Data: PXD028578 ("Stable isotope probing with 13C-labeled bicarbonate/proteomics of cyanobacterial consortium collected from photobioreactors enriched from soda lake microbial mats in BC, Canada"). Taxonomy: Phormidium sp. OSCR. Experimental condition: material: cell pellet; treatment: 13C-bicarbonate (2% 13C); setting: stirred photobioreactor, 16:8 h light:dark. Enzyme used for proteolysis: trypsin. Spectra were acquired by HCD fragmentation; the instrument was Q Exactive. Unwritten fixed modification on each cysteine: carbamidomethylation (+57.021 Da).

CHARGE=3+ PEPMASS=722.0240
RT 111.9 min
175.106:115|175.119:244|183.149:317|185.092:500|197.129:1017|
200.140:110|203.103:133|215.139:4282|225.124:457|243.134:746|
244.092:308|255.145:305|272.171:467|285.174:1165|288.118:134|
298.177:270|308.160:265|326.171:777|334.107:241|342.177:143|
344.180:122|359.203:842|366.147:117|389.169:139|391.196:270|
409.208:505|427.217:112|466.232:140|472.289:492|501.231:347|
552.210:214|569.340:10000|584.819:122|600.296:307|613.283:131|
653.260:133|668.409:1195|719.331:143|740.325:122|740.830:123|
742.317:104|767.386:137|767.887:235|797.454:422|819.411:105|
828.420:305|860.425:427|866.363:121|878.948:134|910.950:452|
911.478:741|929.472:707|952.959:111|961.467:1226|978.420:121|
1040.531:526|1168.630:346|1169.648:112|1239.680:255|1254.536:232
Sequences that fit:
1. EITTGEM[Oxidation]FAKDNEIPISPR (99%)
Elemental formula: C93H150N24O33S
Calculated mass: 2163.0518 Da
Share of listed intensity explained: 80%
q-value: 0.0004
Peaks accounted for: 175.119 y1 | 272.171 y2 | 359.203 y3 | 472.289 y4 | 569.340 y5 | 285.174 y5++ | 1040.531 y9 | 1168.630 y10 | 584.819 y10++ | 1239.680 y11 | 767.386 y13++ | 860.425 y15++ | 910.950 y16++ | 961.467 y17++ | 243.134 b2 | 344.180 b3 | 255.145 y2-NH3 | 342.177 y3-NH3 | 828.420 y15-CH4SO++ | 878.948 y16-CH4SO++ | 929.472 y17-CH4SO++ | 952.959 y17-NH3++ | 225.124 b2-H2O | 326.171 b3-H2O | 427.217 b4-H2O | 613.283 b6-H2O | 978.420 b9-H2O | 215.139 a2 | 175.106 internal TT-CO | 185.092 internal SP | 200.140 internal AK | 203.103 internal TT | 244.092 internal NE | 288.118 internal TGE | 298.177 internal PIS | 334.107 internal GEM[Oxidation] | 366.147 internal M[Oxidation]FA | 389.169 internal TTGE | 767.887 y13++ isotope